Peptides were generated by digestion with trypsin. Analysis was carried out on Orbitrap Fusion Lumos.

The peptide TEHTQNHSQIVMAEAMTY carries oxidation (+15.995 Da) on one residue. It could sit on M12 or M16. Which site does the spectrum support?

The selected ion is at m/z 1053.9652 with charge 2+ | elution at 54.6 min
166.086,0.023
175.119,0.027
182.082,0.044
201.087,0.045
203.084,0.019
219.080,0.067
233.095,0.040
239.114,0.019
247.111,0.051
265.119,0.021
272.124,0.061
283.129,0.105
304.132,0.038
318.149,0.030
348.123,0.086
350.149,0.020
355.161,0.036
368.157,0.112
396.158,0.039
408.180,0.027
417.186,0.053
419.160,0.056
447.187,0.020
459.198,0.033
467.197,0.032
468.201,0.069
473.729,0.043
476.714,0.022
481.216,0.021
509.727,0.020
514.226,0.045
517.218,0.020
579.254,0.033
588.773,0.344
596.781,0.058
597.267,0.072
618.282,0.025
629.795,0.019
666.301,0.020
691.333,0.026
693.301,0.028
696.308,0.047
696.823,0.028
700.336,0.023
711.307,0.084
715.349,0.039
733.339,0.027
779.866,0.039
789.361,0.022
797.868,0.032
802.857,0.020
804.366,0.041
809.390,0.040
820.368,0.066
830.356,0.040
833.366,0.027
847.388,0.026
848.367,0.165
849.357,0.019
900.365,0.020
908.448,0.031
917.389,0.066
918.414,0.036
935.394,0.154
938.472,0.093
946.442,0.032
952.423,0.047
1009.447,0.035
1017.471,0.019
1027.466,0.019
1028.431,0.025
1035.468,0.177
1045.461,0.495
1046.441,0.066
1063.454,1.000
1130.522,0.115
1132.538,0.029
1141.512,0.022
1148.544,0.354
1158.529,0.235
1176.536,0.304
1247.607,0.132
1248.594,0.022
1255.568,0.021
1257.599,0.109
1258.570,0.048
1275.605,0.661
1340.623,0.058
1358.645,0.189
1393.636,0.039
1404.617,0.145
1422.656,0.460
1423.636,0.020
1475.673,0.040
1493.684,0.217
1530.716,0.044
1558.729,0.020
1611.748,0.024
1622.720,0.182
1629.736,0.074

The modification is on M12: TEHTQNHSQIVM[Oxidation]AEAMTY. It is M12, and not M16, that fits b12 at 1422.656, b13 at 1493.684 and b14 at 1622.720.

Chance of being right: 99%
Ions assigned:
y1 182.082
y2 283.129
b3 368.157
b5 597.267
b6 711.307
b7 848.367
b8 935.394
b9 1063.454
b10 1176.536
b10++ 588.773
b11 1275.605
b12 1422.656
b13 1493.684
b14 1622.720
b15++ 847.388
y2-H2O 265.119
y3-H2O 396.158
y4-H2O 467.197
b3-H2O 350.149
b5-H2O 579.254
b6-H2O 693.301
b7-H2O 830.356
b8-H2O 917.389
b9-NH3 1046.441
b10-H2O 1158.529
b11-H2O 1257.599
b11-NH3 1258.570
b11-NH3++ 629.795
b12-CH4SO 1358.645
b12-H2O 1404.617
b13-H2O 1475.673
b14-CH4SO 1558.729
b14-H2O++ 802.857
a7 820.368
a9 1035.468
a10 1148.544
precursor-NH3++ 1045.461
internal AE 201.087
internal AM 203.084
internal M[Oxidation]A 219.080
internal MT 233.095
internal HT 239.114
internal VM[Oxidation] 247.111
internal AEA 272.124
internal AMT 304.132
internal VM[Oxidation]A 318.149
internal M[Oxidation]AE 348.123
internal M[Oxidation]AEA 419.160
internal HTQN 481.216